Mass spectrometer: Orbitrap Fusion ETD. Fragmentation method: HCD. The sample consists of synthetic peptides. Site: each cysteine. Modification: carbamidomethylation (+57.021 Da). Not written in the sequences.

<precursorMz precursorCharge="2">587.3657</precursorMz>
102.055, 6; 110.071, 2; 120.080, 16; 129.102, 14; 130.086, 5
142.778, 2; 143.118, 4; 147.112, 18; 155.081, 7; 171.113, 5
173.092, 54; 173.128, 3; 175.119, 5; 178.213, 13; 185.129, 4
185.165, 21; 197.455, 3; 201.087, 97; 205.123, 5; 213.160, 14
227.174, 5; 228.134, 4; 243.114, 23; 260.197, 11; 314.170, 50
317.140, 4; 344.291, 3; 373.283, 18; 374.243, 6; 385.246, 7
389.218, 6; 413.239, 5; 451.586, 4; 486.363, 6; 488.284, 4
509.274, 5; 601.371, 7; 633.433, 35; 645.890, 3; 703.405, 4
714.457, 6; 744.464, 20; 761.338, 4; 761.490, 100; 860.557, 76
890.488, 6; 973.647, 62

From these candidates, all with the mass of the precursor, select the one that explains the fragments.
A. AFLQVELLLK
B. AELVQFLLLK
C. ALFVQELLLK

B fits best.

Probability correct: 99%
Fragment ions: 147.112 y1, 260.197 y2, 373.283 y3, 486.363 y4, 633.433 y5, 761.490 y6, 860.557 y7, 973.647 y8, 201.087 b2, 314.170 b3, 413.239 b4, 129.102 y1-H2O, 130.086 y1-NH3, 744.464 y6-NH3, 173.092 a2, 385.246 a4, 185.165 internal LV-CO, 213.160 internal LV, 227.174 internal LL, 228.134 internal VQ, 374.243 internal FLL, 389.218 internal QFL, 488.284 internal LVQF, 102.055 imm(E), 120.080 imm(F)